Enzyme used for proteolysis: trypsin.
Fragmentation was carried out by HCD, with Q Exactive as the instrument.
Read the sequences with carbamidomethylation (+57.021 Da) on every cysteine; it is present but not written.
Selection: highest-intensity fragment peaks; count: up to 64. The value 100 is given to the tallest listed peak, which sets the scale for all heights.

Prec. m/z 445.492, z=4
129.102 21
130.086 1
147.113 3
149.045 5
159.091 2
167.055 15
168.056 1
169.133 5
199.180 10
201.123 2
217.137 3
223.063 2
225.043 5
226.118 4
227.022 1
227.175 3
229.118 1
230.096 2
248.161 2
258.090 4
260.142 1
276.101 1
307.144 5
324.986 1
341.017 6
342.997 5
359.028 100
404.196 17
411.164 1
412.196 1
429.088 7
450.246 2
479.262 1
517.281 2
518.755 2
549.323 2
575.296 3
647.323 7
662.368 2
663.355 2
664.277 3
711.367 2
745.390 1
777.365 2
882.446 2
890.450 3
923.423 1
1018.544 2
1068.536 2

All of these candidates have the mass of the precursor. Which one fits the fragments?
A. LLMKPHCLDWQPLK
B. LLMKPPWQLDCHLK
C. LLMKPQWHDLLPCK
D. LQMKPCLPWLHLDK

LLMKPQWHDLLPCK, labeled C. Count of matched b and y ions: 5 for A, 4 for B, 11 for C and 1 for D.

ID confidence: almost certain, 99%
Fragment annotation:
y1-H2O: 129.102
y1-NH3: 130.086
y1: 147.113
imm. W: 159.091
a2: 199.180
b2: 227.175
y2: 307.144
y3: 404.196
internal PQW: 412.196
internal HDLL: 479.262
y4: 517.281
b9²⁺: 575.296
y10²⁺: 647.323
y11²⁺: 711.367
y6: 745.390
internal PQWHDL: 777.365
y7: 882.446
y8: 1068.536